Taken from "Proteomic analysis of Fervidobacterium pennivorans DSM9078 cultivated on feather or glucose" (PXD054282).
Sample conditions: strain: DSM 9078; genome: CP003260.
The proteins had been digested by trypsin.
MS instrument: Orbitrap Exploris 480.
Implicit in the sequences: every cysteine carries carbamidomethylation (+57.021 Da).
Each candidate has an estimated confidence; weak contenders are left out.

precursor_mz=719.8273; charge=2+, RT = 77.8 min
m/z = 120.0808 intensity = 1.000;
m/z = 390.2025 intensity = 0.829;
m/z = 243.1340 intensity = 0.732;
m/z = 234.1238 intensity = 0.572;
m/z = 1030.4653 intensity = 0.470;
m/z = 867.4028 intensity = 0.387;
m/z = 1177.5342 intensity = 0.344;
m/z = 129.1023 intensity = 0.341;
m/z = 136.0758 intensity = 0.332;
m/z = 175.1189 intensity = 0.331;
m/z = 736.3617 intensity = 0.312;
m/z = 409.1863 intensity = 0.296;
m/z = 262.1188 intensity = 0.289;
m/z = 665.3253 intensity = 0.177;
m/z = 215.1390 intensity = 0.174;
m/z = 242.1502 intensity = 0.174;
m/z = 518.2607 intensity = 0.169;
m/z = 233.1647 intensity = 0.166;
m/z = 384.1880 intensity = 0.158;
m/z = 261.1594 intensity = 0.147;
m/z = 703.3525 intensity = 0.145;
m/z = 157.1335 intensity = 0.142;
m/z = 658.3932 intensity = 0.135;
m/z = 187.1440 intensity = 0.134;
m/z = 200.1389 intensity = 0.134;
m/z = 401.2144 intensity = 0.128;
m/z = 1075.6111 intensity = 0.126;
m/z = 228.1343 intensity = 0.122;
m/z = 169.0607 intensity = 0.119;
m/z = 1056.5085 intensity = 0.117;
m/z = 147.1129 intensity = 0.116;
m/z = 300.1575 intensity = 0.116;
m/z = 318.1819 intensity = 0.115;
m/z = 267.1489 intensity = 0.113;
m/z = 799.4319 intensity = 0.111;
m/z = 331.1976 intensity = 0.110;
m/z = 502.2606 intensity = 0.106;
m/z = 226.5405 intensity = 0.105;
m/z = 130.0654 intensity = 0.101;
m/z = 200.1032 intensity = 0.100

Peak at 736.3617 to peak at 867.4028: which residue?
Here the gap is 131.0411, a match for methionine (M) with its residue mass of 131.0405.

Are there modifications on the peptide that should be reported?
No, nothing to report.

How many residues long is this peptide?
Peptide length = 11 residues.

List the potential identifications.
NFFYMAYTPER 0.99

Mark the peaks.
- 175.12: y1
- 401.21: y3
- 502.26: y4
- 665.33: y5
- 736.36: y6
- 867.40: y7
- 1030.47: y8
- 1177.53: y9
- 262.12: b2
- 409.19: b3
- 384.19: y3-17
- 234.12: a2
- 120.08: immonium F
- 136.08: immonium Y

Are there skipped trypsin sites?
Zero missed sites.